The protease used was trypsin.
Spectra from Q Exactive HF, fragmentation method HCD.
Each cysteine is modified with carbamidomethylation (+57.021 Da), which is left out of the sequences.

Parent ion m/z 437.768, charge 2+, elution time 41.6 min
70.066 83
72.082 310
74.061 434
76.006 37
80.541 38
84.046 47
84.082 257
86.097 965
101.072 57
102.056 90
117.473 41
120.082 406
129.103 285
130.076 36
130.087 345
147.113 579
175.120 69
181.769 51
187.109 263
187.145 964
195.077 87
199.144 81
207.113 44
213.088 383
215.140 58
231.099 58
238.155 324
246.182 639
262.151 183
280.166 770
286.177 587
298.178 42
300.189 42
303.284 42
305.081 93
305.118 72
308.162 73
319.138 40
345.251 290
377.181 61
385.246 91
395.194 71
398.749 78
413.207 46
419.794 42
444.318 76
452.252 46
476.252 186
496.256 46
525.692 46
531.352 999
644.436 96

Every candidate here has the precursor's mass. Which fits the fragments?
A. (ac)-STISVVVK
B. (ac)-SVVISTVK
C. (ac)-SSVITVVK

A.

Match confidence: 0.99
Fragment annotation: 72.082 imm(V), 74.061 imm(T), 84.082 imm(K-NH3), 86.097 imm(L/I), 102.056 a1+, 129.103 y1-H2O+, 130.087 y1-NH3+, 147.113 y1+, 187.109 int SV, 187.145 int TI-CO, 199.144 int VV, 213.088 b2-H2O+, 215.140 int TI, 231.099 b2+, 246.182 y2+, 286.177 int SVV, 345.251 y3+, 385.246 int SVVV, 413.207 b4-H2O+, 444.318 y4+, 531.352 y5+, 644.436 y6+